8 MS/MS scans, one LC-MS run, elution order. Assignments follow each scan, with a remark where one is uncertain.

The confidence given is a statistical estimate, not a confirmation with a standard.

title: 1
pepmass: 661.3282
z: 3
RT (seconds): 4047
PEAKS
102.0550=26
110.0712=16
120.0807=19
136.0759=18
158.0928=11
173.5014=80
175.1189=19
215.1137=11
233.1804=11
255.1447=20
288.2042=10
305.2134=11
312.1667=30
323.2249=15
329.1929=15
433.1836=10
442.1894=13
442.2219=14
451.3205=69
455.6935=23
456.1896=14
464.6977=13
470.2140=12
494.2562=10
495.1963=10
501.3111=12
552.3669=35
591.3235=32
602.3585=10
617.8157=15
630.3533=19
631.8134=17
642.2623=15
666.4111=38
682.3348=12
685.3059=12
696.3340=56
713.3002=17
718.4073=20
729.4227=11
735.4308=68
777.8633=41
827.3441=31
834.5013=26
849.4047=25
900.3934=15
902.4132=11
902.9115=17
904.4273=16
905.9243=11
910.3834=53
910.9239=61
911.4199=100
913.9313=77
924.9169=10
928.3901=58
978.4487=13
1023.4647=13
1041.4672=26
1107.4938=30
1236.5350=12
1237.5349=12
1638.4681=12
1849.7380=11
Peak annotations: 175.1189 y1 +R, 329.1929 y3 +GP, 591.3235 y5 +YV, 849.4047 y7 +EE, 978.4487 y8 +E, 1107.4938 y9 +E, 1236.5350 y10 +E, 631.8134 b8++, 696.3340 b9++ +E, 777.8633 b10++ +Y, 904.4273 b13++ +VGP, 158.0928 y1-NH3, 255.1447 y2-NH3, 312.1667 y3-NH3, 501.3111 b2-NH3, 630.3533 b3-NH3, 729.4227 b4-NH3, 494.2562 b6-NH3++, 102.0550 E immonium, 136.0759 Y immonium, 305.2134 tag ion, 1237.5349 y10 isotope
Potential peptides:
1) (tmtpro)-GREVEEEEEYVGPR (confidence 0.90)

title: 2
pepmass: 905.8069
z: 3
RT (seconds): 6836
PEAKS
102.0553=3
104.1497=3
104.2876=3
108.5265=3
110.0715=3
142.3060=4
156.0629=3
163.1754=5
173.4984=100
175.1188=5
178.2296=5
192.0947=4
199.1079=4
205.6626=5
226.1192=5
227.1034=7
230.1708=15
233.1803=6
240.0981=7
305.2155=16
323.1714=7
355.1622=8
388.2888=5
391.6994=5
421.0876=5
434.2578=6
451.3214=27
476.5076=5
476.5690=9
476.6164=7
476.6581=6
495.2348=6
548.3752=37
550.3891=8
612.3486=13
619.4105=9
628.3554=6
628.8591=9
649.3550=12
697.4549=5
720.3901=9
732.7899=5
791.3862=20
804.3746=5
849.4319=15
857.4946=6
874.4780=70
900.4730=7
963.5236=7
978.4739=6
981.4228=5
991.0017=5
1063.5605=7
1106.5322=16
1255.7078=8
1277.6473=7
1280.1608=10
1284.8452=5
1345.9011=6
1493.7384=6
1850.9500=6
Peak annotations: 451.3214 y1 +K(tmtpro), 550.3891 y2 +V, 697.4549 y3 +F, 857.4946 y4 +C(cam), 434.2578 b1 +(tmtpro)-E, 791.3862 b4 +QND, 612.3486 b5++ +K(tmtpro), 102.0553 E immonium, 305.2155 tag ion
Potential peptides:
1) (tmtpro)-EQNDK(tmtpro)PYC(cam)QSC(cam)FVK(tmtpro) (confidence 0.90)

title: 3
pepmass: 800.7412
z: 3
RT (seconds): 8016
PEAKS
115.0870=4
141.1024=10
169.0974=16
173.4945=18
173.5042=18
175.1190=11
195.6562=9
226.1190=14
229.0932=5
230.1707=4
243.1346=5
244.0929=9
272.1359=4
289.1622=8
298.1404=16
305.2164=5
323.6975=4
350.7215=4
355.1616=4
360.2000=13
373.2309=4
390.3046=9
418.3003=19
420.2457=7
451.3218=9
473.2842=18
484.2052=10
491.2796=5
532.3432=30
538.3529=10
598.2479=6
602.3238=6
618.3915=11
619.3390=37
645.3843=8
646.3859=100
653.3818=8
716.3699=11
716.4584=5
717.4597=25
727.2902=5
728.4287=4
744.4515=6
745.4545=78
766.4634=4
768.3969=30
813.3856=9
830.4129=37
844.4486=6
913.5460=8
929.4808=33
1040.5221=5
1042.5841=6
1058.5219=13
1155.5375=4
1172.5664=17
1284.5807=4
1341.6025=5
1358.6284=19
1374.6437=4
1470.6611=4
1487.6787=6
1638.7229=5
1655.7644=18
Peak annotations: 175.1190 y1 +R, 289.1622 y2 +N, 360.2000 y3 +A, 473.2842 y4 +L, 602.3238 y5 +E, 716.3699 y6 +N, 830.4129 y7 +N, 929.4808 y8 +V, 1058.5219 y9 +E, 1172.5664 y10 +N, 1358.6284 y12 +GE, 1487.6787 y13 +E, 1655.7644 y15 +PA, 418.3003 b1 +(tmtpro)-I, 532.3432 b2 +N, 646.3859 b3 +N, 745.4545 b4 +V, 913.5460 b6 +PA, 1042.5841 b7 +E, 272.1359 y2-NH3, 813.3856 y7-NH3, 1040.5221 y9-H2O, 1155.5375 y10-NH3, 1284.5807 y11-NH3, 1341.6025 y12-NH3, 1470.6611 y13-NH3, 728.4287 b4-NH3, 390.3046 a1, 618.3915 a3, 717.4597 a4, 141.1024 internal-PA-CO, 169.0974 internal-PA, 229.0932 internal-NN, 243.1346 internal-EL, 244.0929 internal-EN, 298.1404 internal-PAE, 355.1616 internal-PAEG, 484.2052 internal-PAEGE, 598.2479 internal-PAEGEN, 305.2164 tag ion
Potential peptides:
1) (tmtpro)-INNVPAEGENEVNNELANR (confidence 0.99)
Another precursor seems to contribute: (tmtpro)-DAQPQLEEADDDLDSK(tmtpro), 3+, precursor 799.74. Ions: 451.3218 y1, 491.2796 b2, 538.3529 y2, 619.3390 b3, 653.3818 y3, 766.4634 y4, 844.4486 b5

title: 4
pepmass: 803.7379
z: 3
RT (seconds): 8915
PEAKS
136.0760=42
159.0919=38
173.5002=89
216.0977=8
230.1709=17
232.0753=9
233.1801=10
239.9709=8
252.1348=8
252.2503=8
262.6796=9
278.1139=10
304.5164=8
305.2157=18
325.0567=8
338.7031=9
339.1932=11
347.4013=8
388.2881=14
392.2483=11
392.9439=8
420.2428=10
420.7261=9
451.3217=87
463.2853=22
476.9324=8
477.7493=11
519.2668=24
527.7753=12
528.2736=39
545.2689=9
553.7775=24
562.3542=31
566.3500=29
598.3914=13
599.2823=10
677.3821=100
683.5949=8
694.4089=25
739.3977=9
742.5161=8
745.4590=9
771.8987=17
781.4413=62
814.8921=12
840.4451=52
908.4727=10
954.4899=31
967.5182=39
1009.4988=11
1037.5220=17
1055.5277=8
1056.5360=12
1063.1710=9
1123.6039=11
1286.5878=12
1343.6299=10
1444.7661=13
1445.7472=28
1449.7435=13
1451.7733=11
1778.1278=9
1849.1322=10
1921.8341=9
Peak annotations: 451.3217 y1 +K(tmtpro), 566.3500 y2 +D, 694.4089 y3 +Q, 781.4413 y4 +S, 967.5182 y5 +W, 1123.6039 y7 +GV, 392.2483 b1 +(tmtpro)-S, 463.2853 b2 +A, 562.3542 b3 +V, 677.3821 b4 +D, 840.4451 b5 +Y, 954.4899 b6 +N, 1055.5277 b7 +T, 1343.6299 b10 +C(cam)AG, 338.7031 y3-H2O++, 339.1932 y3-NH3++, 1037.5220 b7-H2O, 216.0977 internal-NT, 232.0753 internal-C(cam)A, 278.1139 internal-YN, 136.0760 Y immonium, 159.0919 W immonium, 305.2157 tag ion
Potential peptides:
1) (tmtpro)-SAVDYNTC(cam)AGVWSQDK(tmtpro) (confidence 0.99)

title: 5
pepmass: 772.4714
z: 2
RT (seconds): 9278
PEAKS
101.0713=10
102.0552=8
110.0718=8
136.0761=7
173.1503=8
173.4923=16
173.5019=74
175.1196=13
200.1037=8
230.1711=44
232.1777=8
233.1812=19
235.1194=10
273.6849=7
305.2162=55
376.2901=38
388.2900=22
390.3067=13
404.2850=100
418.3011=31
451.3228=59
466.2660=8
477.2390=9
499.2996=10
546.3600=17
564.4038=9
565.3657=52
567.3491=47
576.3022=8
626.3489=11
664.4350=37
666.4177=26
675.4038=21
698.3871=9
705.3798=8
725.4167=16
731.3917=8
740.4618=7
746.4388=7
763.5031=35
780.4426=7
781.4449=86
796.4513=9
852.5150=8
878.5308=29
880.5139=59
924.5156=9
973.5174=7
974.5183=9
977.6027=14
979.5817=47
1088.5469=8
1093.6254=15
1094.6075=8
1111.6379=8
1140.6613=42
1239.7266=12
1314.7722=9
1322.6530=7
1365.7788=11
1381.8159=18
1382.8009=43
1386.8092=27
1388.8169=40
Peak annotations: none made
Potential peptides: unknown

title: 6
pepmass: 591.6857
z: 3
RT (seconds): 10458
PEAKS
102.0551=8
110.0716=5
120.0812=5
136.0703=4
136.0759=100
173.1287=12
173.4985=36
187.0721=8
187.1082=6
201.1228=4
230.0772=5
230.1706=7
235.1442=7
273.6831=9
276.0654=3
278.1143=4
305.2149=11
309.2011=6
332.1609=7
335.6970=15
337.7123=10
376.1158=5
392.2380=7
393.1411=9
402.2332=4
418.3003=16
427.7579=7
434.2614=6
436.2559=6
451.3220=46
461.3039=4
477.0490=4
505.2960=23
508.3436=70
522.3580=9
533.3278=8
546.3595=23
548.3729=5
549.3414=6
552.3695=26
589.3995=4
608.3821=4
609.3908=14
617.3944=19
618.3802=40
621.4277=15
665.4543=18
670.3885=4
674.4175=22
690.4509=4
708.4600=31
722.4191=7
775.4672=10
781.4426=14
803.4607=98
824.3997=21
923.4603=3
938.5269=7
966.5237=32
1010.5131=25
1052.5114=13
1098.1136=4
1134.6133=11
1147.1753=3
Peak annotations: 451.3220 y1 +K(tmtpro), 508.3436 y2 +G, 621.4277 y3 +L, 708.4600 y4 +S, 418.3003 b1 +(tmtpro)-L, 546.3595 b2 +Q, 617.3944 b3 +A, 674.4175 b4 +G, 803.4607 b5 +E, 966.5237 b6 +Y, 690.4509 y4-H2O, 1134.6133 b8-H2O, 589.3995 a3, 775.4672 a5, 938.5269 a6, 173.1287 internal-SL-CO, 187.0721 internal-GE, 187.1082 internal-VS, 201.1228 internal-SL, 102.0551 E immonium, 136.0759 Y immonium, 305.2149 tag ion
Potential peptides:
1) (tmtpro)-LQAGEYVSLGK(tmtpro) (confidence 0.99)

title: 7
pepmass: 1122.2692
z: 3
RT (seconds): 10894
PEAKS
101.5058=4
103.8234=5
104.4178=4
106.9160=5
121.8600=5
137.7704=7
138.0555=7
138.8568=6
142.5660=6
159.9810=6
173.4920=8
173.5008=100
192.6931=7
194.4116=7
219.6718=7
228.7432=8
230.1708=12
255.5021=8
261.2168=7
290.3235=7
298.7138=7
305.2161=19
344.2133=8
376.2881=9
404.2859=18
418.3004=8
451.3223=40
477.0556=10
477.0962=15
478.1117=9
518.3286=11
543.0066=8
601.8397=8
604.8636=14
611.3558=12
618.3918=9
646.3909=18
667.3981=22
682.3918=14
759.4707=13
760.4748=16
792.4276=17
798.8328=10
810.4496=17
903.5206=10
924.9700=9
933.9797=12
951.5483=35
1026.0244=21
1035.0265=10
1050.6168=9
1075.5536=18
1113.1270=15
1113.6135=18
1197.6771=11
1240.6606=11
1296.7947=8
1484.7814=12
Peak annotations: 451.3223 y1 +K(tmtpro), 667.3981 y3 +SE, 951.5483 y6 +GNI, 1050.6168 y7 +V, 1197.6771 y8 +F, 418.3004 b1 +(tmtpro)-L, 604.8636 b5++, 933.9797 b11++, 1035.0265 b13++ +TT, 924.9700 b11-H2O++, 1026.0244 b13-H2O++, 1075.5536 b14-H2O++, 305.2161 tag ion
Potential peptides:
1) (tmtpro)-LK(tmtpro)ENDENC(cam)GPTTTVFVGNISEK(tmtpro) (confidence 0.90)
Another precursor seems to contribute: (tmtpro)-VNQIGSVTESLQAC(cam)K(tmtpro), 2+, precursor 1121.62. Ions: 518.3286 b2, 611.3558 y2, 646.3909 b3, 682.3918 y3, 759.4707 b4, 810.4496 y4, 903.5206 b6, 1240.6606 y8

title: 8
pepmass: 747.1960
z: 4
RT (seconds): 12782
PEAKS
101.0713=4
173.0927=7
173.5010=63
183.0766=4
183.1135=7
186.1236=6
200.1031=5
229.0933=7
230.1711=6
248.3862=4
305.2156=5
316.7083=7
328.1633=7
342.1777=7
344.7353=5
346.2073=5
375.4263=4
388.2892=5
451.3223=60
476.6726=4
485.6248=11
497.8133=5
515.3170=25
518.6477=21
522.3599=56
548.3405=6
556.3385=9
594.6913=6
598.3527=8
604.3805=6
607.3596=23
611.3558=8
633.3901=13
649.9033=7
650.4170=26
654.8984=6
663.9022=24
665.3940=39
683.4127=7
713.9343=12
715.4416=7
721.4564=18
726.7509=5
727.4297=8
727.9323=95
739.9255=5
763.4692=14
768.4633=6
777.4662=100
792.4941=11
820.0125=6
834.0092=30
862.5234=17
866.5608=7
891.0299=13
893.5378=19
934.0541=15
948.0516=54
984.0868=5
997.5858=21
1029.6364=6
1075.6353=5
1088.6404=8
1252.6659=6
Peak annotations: 451.3223 y1 +K(tmtpro), 522.3599 y2 +A, 650.4170 y3 +Q, 721.4564 y4 +A, 792.4941 y5 +A, 893.5378 y6 +T, 866.5608 b2 +(tmtpro)-EK(tmtpro), 1029.6364 b3 +Y, 515.3170 b3++, 607.3596 b5++ +PS, 663.9022 b6++ +L, 727.9323 b7++ +Q, 777.4662 b8++ +V, 834.0092 b9++ +I, 862.5234 b10++ +G, 891.0299 b11++ +G, 948.0516 b12++ +N, 997.5858 b13++ +V, 633.3901 y3-NH3, 598.3527 b5-H2O++, 654.8984 b6-H2O++, 768.4633 b8-H2O++, 1088.6404 b15-H2O++, 173.0927 internal-TA, 200.1031 internal-AQ, 229.0933 internal-GGN, 328.1633 internal-GGNV, 342.1777 internal-IGGN, 101.0713 Q immonium, 305.2156 tag ion
Potential peptides:
1) (tmtpro)-EK(tmtpro)YPSLQVIGGNVVTAAQAK(tmtpro) (confidence 0.99)

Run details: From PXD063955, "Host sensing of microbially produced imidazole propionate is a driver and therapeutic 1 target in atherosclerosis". Organism: Mus musculus. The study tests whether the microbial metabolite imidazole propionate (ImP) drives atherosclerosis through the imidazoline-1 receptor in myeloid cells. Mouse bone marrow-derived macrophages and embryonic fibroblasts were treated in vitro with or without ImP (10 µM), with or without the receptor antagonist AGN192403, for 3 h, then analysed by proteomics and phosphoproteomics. Digestion enzyme: trypsin. The peptide ions were fragmented by HCD; the mass spectrometer was Orbitrap Fusion.